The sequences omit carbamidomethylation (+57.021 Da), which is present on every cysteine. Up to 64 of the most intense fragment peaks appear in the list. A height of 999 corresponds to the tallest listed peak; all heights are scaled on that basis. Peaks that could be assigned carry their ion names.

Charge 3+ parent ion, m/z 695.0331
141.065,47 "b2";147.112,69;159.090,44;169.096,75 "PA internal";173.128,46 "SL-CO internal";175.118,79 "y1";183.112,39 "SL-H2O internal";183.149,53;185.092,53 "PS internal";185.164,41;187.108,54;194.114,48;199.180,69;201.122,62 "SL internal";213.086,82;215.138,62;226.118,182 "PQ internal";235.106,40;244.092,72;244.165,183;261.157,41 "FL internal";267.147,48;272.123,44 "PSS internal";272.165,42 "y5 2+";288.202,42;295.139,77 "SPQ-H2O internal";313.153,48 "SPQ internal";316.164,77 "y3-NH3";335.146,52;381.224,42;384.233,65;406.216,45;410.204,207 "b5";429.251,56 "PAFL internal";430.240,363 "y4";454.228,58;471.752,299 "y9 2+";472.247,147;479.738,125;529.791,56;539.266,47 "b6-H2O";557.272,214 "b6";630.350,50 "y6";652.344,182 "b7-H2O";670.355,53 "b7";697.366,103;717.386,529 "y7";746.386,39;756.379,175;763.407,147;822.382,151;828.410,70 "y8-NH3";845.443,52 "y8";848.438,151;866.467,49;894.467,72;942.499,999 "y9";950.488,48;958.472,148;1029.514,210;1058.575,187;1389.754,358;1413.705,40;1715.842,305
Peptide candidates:
- [+26.0157]-GGTPAFLPSSLSPQSSLPASR - 0.75

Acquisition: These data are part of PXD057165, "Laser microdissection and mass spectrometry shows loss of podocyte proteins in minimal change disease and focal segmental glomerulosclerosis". The sample under study is from Homo sapiens. Sample details: material: kidney glomeruli (laser-microdissected, FFPE biopsy); clinical group: membranous nephropathy. Digestion enzyme: trypsin. The mass spectrometer used for acquisition was Q Exactive.